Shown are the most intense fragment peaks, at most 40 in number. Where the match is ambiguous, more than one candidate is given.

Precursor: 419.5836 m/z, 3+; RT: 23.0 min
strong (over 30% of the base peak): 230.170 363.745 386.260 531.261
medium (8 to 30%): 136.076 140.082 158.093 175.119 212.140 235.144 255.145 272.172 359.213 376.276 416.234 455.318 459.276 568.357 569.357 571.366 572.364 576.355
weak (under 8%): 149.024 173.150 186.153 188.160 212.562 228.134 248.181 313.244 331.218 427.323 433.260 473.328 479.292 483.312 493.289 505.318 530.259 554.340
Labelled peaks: y1 175.119, y2 272.172, y4^2 363.745, b1 359.213, b2 416.234, b3 531.261, b5^2 493.289, y1-NH3 158.093, y2-NH3 255.145, a1 331.218, internal PK[TMT6plex]-CO 427.323, internal PK[TMT6plex] 455.318, intact tag 230.170
Peptide call: [TMT6plex]-EGDPK[TMT6plex]PR
P(correct): 99%
Molecular formula: C49[13C]8H95N13[15N]2O16; Intensity explained: 58%; Cleavages seen: 5 of 6; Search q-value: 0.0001; Protein: LRP chaperone MESD (Mesd, Q9ERE7); Position in protein: 203-209; Neutral mass: 1255.729 Da

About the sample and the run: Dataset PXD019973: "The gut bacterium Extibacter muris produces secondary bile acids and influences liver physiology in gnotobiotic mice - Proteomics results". Sample origin: Mus musculus. The proteins underwent trypsin digestion. Data acquired on Q Exactive HF.